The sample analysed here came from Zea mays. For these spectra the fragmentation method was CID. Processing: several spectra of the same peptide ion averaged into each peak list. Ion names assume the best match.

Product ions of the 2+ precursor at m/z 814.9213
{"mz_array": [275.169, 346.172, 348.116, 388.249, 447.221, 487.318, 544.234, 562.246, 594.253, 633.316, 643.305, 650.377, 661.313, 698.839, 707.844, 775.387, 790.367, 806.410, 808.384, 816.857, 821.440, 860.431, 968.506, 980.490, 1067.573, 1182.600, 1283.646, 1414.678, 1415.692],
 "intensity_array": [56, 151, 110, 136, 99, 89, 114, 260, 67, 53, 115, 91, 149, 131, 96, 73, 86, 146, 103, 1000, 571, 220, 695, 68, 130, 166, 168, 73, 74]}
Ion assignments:
275.169	y2
346.172	b3
348.116	int MTD
388.249	y3
447.221	b4
487.318	y4
544.234	b5-H2O
562.246	b5
633.316	y11-H2O++
643.305	b6-H2O
650.377	y5
661.313	b6
698.839	y12-H2O++
707.844	y12++
790.367	b7-H2O
808.384	b7
821.440	y7
968.506	y8
1067.573	y9
1182.600	y10
1283.646	y11
1414.678	y12
1415.692	y12 M+1
Potential peptides:
1. TLMTDVFGNYVIQK, 0.99
PTMs: none | Molecular formula: C74H117N17O22S | Calculated monoisotopic mass: 1627.8280 Da | Matched intensity: 70% | Bond coverage: 10 of 13